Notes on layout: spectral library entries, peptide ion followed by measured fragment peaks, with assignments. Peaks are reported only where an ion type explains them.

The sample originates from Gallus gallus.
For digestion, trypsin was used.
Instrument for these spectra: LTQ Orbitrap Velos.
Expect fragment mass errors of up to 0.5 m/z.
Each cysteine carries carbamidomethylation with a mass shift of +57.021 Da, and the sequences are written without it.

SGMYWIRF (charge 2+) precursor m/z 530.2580
166.10 4 y1
276.13 12 b3
322.25 30 y2
411.26 13 a4
421.22 4 b4-H2O
435.32 47 y3
436.36 6 y3 M+1
439.15 24 b4
447.95 30 b7^2
458.35 34 y6^2
597.39 9 a5
621.41 100 y4
622.41 28 y4 M+1
625.35 23 b5
626.30 4 b5 M+1
720.28 6 b6-H2O
738.41 19 b6
739.38 5 b6 M+1
784.51 68 y5
785.52 24 y5 M+1
894.50 26 b7
895.46 6 b7 M+1
915.56 6 y6
Estimated probability: 0.99

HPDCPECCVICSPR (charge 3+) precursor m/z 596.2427
316.90 12 y5^2
359.37 11 y3
446.37 17 y7^2
448.64 21 b7^2
510.34 18 b4
519.28 83 y4
520.28 24 y4 M+1
526.22 13 y8^2
529.00 89 b8^2
632.32 95 y5
633.49 21 y5 M+1
634.92 100 b10^2
715.00 48 b11^2
731.57 14 y6
758.57 29 b12^2
777.00 13 y12^2
891.55 13 y7
Estimated probability: 0.99

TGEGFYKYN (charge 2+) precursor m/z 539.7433
288.13 15 b3
296.17 13 y2
345.10 7 b4
424.24 30 y3
480.42 12 y8-H2O^2
489.40 6 y8^2
492.12 25 b5
570.34 6 y4-NH3
587.30 100 y4
588.27 12 y4 M+1
655.34 15 b6
656.40 6 b6 M+1
734.48 34 y5
735.48 6 y5 M+1
783.48 21 b7
791.47 86 y6
792.46 12 y6 M+1
920.45 16 y7
946.47 35 b8
947.48 12 b8 M+1
Estimated probability: 0.99